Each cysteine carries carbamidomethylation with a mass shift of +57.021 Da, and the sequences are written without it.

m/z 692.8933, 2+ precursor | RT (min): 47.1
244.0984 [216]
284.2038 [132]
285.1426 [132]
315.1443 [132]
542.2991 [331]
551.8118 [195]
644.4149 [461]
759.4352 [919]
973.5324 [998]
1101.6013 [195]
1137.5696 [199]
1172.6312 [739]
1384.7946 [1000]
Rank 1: VIAQDVDTAALLR
Confidence: 0.90
Formula: C60H105N17O20
Monoisotopic mass: 1383.7722 Da
Matched intensity: 64%
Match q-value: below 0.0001
Protein's organism: Mus musculus
Measured neutral mass: 1383.772 Da
Stretches of unproven order: V1-I2, D5-V6, T8-R13
Fragment matches: y6+ 644.4149 | y7+ 759.4352 | y9+ 973.5324 | y10+ 1101.6013 | y11+ 1172.6312 | y10-H2O++ 542.2991

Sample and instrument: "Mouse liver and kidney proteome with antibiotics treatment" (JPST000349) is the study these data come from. Species of origin: Mus musculus. Recorded for this sample: material: kidney. Protein cleavage by trypsin. Note that the instrument was TripleTOF 5600.